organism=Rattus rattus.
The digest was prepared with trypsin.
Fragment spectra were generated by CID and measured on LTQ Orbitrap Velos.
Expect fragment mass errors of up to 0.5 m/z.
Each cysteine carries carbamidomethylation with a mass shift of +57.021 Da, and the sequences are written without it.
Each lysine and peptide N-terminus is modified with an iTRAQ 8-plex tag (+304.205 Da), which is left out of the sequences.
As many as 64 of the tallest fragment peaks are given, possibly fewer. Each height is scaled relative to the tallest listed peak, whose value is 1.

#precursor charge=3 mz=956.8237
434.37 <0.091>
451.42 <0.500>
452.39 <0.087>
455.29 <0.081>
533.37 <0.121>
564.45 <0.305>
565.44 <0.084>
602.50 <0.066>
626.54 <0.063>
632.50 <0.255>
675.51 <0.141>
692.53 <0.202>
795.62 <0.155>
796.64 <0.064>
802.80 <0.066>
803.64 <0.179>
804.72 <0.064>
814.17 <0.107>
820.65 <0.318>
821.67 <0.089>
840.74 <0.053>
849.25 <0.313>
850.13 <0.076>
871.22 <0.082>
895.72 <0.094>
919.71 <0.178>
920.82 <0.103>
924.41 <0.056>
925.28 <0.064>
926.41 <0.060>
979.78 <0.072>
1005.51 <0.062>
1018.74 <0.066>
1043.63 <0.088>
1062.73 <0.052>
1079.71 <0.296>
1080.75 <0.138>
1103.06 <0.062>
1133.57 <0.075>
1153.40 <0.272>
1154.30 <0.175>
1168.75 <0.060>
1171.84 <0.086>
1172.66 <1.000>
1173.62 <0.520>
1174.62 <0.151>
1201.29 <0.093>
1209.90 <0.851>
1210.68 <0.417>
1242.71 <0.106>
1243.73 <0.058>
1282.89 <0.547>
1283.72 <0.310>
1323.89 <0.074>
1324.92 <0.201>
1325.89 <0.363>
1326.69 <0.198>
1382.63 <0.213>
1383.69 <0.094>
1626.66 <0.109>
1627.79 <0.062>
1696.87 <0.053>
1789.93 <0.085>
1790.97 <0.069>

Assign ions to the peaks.
ion	m/z
b1	434.37
y1	451.42
y1 isotope	452.39
b2	533.37
y2	564.45
y2 isotope	565.44
b3	632.50
y3-NH3	675.51
y3	692.53
b4	795.62
b4 isotope	796.64
y4-NH3	803.64
y4-NH3 isotope	804.72
b11^2+	814.17
y4	820.65
y4 isotope	821.67
y11^2+	849.25
b12^2+	895.72
y5	919.71
y5 isotope	920.82
b6	1043.63
y6-NH3	1062.73
y6	1079.71
y6 isotope	1080.75
b16^2+	1153.40
y16^2+	1168.75
b7	1172.66
b7 isotope	1173.62
b17^2+	1209.90
y7	1242.71
y7 isotope	1243.73
y11	1696.87
b12	1789.93
b12 isotope	1790.97

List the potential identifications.
1) EVVYM[+15.9949]TEPIDEYCVQQLK 99%

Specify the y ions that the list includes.
y1, y2, y3, y4, y5, y6, y7, y11 and y16.

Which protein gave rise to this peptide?
Heat shock protein HSP 90-beta (Hsp90ab1, P34058, Rattus norvegicus), residues 509 to 526; number of other genes with the same peptide: 1.

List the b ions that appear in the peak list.
b1, b2, b3, b4, b6, b7, b11, b12, b16 and b17.